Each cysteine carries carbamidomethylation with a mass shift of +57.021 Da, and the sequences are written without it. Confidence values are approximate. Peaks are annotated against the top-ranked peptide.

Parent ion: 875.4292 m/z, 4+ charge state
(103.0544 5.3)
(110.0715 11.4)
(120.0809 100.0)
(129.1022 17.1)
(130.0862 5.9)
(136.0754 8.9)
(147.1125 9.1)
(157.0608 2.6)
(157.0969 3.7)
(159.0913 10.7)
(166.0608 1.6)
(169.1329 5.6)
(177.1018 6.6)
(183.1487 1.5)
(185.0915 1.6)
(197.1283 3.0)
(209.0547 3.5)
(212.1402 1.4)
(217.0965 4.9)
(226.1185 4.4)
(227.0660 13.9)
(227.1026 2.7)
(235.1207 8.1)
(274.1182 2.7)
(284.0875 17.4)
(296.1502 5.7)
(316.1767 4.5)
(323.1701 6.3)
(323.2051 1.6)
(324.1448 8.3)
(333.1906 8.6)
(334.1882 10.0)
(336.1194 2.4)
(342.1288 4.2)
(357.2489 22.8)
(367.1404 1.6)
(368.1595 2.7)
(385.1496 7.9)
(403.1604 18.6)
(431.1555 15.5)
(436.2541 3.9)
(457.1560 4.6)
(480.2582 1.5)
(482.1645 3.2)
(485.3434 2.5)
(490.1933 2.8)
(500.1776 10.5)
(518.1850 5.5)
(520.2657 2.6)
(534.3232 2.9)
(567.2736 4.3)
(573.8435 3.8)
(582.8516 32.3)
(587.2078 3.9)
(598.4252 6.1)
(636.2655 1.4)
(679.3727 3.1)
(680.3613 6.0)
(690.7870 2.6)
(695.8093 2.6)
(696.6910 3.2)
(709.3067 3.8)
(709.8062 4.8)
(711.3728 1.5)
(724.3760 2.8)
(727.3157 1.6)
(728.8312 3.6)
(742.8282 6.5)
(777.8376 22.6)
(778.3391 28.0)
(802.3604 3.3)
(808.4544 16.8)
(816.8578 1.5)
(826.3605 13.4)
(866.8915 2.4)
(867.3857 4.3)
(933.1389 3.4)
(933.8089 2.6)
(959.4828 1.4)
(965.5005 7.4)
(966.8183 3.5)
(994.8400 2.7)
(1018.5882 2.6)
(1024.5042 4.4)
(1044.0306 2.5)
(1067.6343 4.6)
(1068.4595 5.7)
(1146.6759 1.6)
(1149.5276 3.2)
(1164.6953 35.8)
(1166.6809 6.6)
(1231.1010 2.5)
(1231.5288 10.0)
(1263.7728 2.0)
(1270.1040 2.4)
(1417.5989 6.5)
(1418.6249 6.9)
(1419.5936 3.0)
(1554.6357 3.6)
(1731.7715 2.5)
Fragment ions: 147.1125 = y1+ +K; 357.2489 = y3+ +PL; 485.3434 = y4+ +K; 598.4252 = y5+ +I; 1067.6343 = y9+; 534.3232 = y9++; 1164.6953 = y10+ +P; 582.8516 = y10++; 1263.7728 = y11+ +V; 1044.0306 = y18++; 933.1389 = y24+++; 965.5005 = y25+++ +P; 227.0660 = b2+ +EN(-nh3); 284.0875 = b3+ +G; 431.1555 = b4+ +F; 518.1850 = b5+ +S; 129.1022 = y1-H2O+; 130.0862 = y1-NH3+; 1146.6759 = y10-H2O+; 573.8435 = y10-H2O++; 209.0547 = b2-H2O+; 500.1776 = b5-H2O+; 587.2078 = b6-H2O+; 403.1604 = a4+; 490.1933 = a5+; 157.0969 = int(SP-CO); 169.1329 = int(VP-CO); 185.0915 = int(SP); 197.1283 = int(VP); 226.1185 = int(PQ); 227.1026 = int(EP); 323.1701 = int(PPQ); 323.2051 = int(PPK); 336.1194 = int(DGY); 342.1288 = int(DEP); 368.1595 = int(GYF); 436.2541 = int(PPQI); 457.1560 = int(PEDD); 567.2736 = int(PPKED); 679.3727 = int(PPQIKD); 680.3613 = int(PPKEDI); 120.0809 = imm F; 136.0754 = imm Y
Suggested sequence: EN(-nh3)GFSSPPQIKDEPEDDGYFVPPKEDIKPLK
Match confidence: 40%
Lower-ranked matches: none
Measured neutral mass: 3497.688 Da

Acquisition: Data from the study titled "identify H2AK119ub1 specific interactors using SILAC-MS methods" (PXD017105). Species sampled: Homo sapiens. Sample details: strain: HEK293T; material: nuclear extract pull-down; extract: mononucleosome pull-down, in-gel digest; bait: H2AK119ub1 mononucleosome and unmodified H2A mononucleosome mixed. Proteolysis was carried out with trypsin. Acquisition details: instrument Q Exactive, fragmentation HCD.